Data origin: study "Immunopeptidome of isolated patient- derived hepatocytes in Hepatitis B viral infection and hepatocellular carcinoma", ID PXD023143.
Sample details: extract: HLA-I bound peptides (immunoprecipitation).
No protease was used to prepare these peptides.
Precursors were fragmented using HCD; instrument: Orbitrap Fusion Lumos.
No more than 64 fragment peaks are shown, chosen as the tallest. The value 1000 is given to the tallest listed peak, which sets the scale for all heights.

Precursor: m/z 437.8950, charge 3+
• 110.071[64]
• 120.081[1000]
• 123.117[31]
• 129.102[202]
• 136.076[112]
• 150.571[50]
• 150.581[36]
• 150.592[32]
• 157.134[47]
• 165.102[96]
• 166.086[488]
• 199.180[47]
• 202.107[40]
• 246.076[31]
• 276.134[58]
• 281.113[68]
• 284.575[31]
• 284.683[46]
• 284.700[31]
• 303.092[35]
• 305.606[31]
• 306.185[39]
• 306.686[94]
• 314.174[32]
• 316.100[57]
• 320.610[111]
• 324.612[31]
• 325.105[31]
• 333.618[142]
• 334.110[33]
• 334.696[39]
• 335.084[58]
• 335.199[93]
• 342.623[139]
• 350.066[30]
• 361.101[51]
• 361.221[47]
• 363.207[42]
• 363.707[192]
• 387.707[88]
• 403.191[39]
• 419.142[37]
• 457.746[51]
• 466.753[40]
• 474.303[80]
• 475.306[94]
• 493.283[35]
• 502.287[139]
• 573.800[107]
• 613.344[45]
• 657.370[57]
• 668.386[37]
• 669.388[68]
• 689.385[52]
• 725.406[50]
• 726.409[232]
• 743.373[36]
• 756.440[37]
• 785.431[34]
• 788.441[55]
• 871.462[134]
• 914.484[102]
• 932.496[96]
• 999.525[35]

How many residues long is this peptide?
Its length is 11 residues.

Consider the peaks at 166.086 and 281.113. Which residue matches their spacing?
Spacing 115.027 -> aspartate (D), residue mass 115.027.

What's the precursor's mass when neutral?
With 1.00728 as the proton mass, (m/z − 1.00728) × 3 = 1310.663 Da.

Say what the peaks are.
166.086	y1
281.113	y2
276.134	b2
788.441	b6
932.496	b8
466.753	b8++
573.800	b10++
914.484	b8-H2O
457.746	b8-H2O++
120.081	imm. F

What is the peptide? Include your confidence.
FQKRLDGSVDF 99%

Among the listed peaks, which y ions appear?
y1 and y2.

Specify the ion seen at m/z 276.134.
m/z 276.134, ion b2, the first 2 residues (FQ), charge 1+.

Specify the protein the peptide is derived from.
Fibrinogen gamma chain (FGG, P02679), residues 220 to 230.